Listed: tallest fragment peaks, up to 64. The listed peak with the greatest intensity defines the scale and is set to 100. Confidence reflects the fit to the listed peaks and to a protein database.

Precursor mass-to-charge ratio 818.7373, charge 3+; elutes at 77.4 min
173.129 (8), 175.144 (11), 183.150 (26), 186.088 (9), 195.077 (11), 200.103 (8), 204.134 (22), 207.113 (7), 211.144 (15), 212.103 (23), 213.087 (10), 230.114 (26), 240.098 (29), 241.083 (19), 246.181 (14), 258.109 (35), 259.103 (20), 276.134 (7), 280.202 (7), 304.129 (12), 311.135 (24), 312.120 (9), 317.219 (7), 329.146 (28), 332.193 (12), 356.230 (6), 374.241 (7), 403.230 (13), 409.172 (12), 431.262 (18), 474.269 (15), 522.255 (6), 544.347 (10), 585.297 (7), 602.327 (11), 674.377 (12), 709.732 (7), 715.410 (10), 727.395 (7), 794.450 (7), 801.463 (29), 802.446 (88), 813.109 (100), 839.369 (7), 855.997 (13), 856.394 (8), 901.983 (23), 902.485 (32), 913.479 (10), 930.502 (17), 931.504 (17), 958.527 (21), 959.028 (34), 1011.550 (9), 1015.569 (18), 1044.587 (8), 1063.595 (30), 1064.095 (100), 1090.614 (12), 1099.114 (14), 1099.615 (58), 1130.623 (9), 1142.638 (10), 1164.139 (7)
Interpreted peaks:
- 204.134: y2+
- 332.193: y3+
- 403.230: y4+
- 474.269: y5+
- 602.327: y6+
- 715.410: y7+
- 802.446: y8+
- 930.502: y9+
- 1130.623: y11+
- 186.088: b2+
- 856.394: b9+
- 585.297: y6-NH3+
- 913.479: y9-NH3+
- 839.369: b9-NH3+
- 931.504: y9+ isotope
Top candidate: ANTGAQNAQYASFSLQSLQAAQGK
Estimated confidence: probable, 90%
Formula: C104H164N32O37
Theoretical neutral mass: 2453.1935 Da
Error: -1.4 ppm
Intensity explained: 21%
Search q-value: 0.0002
Taxon: Chlamydomonas reinhardtii
Neutral mass: 2453.190 Da
Order not shown by the fragments: A1-N2, T3-Q9, Y10-F13, S14-L15, G23-K24

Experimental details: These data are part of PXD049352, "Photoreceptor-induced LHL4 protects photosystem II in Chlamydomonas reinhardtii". Sample organism: Chlamydomonas reinhardtii. The sample was digested using trypsin. The instrument used was Orbitrap Exploris 480.